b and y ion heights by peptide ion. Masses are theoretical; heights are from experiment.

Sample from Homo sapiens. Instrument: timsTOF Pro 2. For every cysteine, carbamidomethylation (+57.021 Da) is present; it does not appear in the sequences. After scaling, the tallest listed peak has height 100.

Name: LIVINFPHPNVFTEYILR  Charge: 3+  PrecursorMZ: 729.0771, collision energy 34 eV
  980.028:100 y16^2
  326.244:58 b3
  1036.570:44 y17^2
  930.494:36 y15^2
  694.870:29 y11^2
  873.952:25 y14^2
  743.396:19 y12^2
  564.350:19 y4
  1485.785:16 y12
  693.393:7 y5
  941.509:7 y7
  1251.673:3 y10

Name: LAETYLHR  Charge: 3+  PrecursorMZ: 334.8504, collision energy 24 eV
  689.373:100 y5
  425.262:82 y3
  312.178:30 y2
  345.190:26 y5^2
  409.711:20 y6^2
  415.219:20 b4
  588.325:20 y4
  818.416:19 y6
  691.366:10 b6

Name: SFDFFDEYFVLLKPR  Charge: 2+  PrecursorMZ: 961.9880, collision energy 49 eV
  759.298:100 b6
  272.172:95 y2
  644.271:95 b5
  400.267:92 y3
  626.435:86 y5
  872.572:77 y7
  350.135:75 b3
  1035.635:53 y8
  725.503:50 y6
  1198.473:46 b9
  1164.678:44 y9
  1426.773:44 y11
  513.351:43 y4
  888.341:37 b7
  1279.704:37 y10
  1297.541:28 b10
  1051.404:17 b8

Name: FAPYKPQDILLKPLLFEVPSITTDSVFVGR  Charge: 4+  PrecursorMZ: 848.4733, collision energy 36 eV
  981.500:100 y9
  639.838:85 y12^2
  491.254:60 y9^2
  869.519:53 b15^2
  577.346:48 y5
  779.405:47 y7
  547.796:46 y10^2
  943.053:43 b16^2
  1007.574:43 b17^2
  664.378:40 y6
  1057.108:40 b18^2
  607.324:38 b5
  880.452:37 y8
  947.462:36 b8
  232.140:35 y2
  587.319:31 b10^2
  478.277:30 y4
  1094.584:29 y10
  1414.809:29 b12
  1149.151:28 b20^2
  812.977:28 b14^2
  1205.693:27 b21^2
  689.372:26 y13^2
  331.209:23 y3
  1181.616:21 y11
  1278.669:21 y12
  1173.630:18 b10
  832.435:13 b7
  1109.628:4 y20^2
  1286.714:4 b11
  1407.770:4 b25^2

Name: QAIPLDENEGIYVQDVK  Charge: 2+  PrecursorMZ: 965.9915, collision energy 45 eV
  523.324:100 b5
  361.208:94 y3
  489.267:94 y4
  313.187:66 b3
  1618.796:63 y14
  638.351:46 b6
  1293.632:46 y11
  410.240:45 b4
  588.335:42 y5
  864.483:42 y7
  1050.547:42 y9
  921.504:38 y8
  751.398:36 y6
  767.393:31 b7
  1180.584:30 b11
  1408.659:28 y12
  1010.479:26 b9
  1164.589:24 y10
  1442.716:21 b13

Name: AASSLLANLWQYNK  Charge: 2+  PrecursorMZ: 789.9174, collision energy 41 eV
  965.484:100 y7
  1036.521:49 y8
  738.357:48 y5
  230.114:41 b3
  430.230:36 b5
  728.394:33 b8
  552.278:30 y4
  543.314:28 b6
  1149.605:27 y9
  1262.689:27 y10
  841.478:25 b9
  614.351:22 b7
  1027.557:22 b10
  317.146:19 b4
  851.441:16 y6
  424.219:15 y3
  1436.753:15 y12
  261.156:13 y2
  1432.722:10 b13
  1349.721:10 y11
  1155.616:4 b11
  1318.679:4 b12

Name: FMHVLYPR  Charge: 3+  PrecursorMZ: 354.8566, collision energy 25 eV
  548.319:100 y4
  647.388:71 y5
  416.175:55 b3
  515.244:51 b4
  458.247:47 y7^2
  392.727:43 y6^2
  784.446:34 y6
  628.328:22 b5
  435.235:21 y3
  272.172:13 y2

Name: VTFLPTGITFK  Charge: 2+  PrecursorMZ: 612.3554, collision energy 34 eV
  763.435:100 y7
  348.192:36 b3
  876.519:34 y8
  201.123:19 b2
  395.229:16 y3
  666.382:16 y6
  294.181:13 y2
  716.398:12 b7
  461.276:11 b4
  565.334:11 y5
  1023.587:10 y9
  508.313:9 y4
  1124.635:8 y10

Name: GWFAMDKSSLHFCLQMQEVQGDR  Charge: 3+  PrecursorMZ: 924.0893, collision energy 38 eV
  1098.987:100 b18^2
  1155.027:83 y19^2
  924.430:70 y15^2
  1123.524:60 b10
  1034.466:56 b17^2
  1241.061:53 b21^2
  1090.495:51 y9
  824.372:49 y13^2
  1190.546:35 y20^2

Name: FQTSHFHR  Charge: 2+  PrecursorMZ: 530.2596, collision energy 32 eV
  459.246:100 y3
  784.385:58 y6
  312.178:52 y2
  377.182:38 b3
  683.337:35 y5
  912.443:35 y7
  885.400:31 b7
  276.134:31 b2
  464.214:29 b4
  748.341:25 b6
  596.305:24 y4
  601.273:4 b5